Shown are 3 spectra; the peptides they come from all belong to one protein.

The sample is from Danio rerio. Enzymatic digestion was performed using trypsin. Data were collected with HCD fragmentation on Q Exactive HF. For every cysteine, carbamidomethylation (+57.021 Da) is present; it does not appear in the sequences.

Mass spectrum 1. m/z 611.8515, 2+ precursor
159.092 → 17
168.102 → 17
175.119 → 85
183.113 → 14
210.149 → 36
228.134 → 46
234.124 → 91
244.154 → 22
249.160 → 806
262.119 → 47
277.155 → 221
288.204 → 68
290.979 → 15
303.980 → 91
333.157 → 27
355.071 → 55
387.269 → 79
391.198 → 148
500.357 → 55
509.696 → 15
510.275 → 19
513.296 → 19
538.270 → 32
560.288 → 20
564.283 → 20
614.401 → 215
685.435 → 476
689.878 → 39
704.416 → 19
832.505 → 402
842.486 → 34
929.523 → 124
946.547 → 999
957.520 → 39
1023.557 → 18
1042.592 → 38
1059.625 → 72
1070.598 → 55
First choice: YLNFANLVLR
P(correct): 99%
Assignments: 175.12 y1, 228.13 int. LN, 234.12 int. NF-28, 249.16 a2, 262.12 int. NF, 277.16 b2, 288.20 y2, 333.16 int. NFA, 387.27 y3, 391.20 b3, 500.36 y4, 510.28 a4, 538.27 b4, 614.40 y5, 685.44 y6, 832.51 y7, 929.52 y8-17, 946.55 y8, 1059.63 y9

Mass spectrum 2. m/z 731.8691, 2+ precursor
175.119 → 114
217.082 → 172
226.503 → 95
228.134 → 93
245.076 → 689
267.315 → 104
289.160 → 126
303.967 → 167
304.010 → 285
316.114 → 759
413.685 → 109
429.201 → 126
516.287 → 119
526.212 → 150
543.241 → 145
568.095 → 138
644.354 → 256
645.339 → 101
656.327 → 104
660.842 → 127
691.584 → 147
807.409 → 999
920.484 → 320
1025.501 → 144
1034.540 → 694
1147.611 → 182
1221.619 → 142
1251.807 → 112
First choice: DEALNIYQNLNR
P(correct): 99%
Assignments: 175.12 y1, 217.08 a2, 228.13 int. LN, 245.08 b2, 289.16 y2, 316.11 b3, 429.20 b4, 516.29 y4, 526.21 b5-17, 543.24 b5, 644.35 y5, 656.33 b6, 807.41 y6, 920.48 y7, 1034.54 y8, 1147.61 y9

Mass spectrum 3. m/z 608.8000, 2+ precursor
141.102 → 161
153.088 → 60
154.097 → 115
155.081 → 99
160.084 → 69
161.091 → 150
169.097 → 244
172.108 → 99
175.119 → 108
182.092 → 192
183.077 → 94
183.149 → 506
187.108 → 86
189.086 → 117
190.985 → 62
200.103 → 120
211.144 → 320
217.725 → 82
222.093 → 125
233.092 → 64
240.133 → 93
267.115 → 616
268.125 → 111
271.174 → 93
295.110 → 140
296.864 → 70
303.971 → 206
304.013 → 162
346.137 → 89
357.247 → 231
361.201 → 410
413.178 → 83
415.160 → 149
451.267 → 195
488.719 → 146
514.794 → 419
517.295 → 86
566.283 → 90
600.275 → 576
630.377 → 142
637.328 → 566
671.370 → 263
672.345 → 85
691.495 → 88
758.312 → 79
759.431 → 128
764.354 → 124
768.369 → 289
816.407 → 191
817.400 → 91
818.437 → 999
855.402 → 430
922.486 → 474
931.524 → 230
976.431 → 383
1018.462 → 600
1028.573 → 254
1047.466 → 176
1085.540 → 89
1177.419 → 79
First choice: MYYELGVVDK
P(correct): 99%
Assignments: 267.12 a2, 295.11 b2, 361.20 y3, 517.30 y5, 600.28 prec-17^2, 630.38 y6, 759.43 y7, 922.49 y8, 1085.54 y9
Probably mixed in: QAYSMADYLR (2+), giving 175.12 y1, 200.10 b2, 451.27 y3, 637.33 y5, 768.37 y6, 855.40 y7, 1018.46 y8

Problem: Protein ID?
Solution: Phosphodiesterase (pde6a, Q800E7).

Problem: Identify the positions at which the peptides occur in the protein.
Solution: YLNFANLVLR (215-224), MYYELGVVDK (526-535), DEALNIYQNLNR (642-653).

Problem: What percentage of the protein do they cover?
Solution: Coverage 4% (32/858 residues).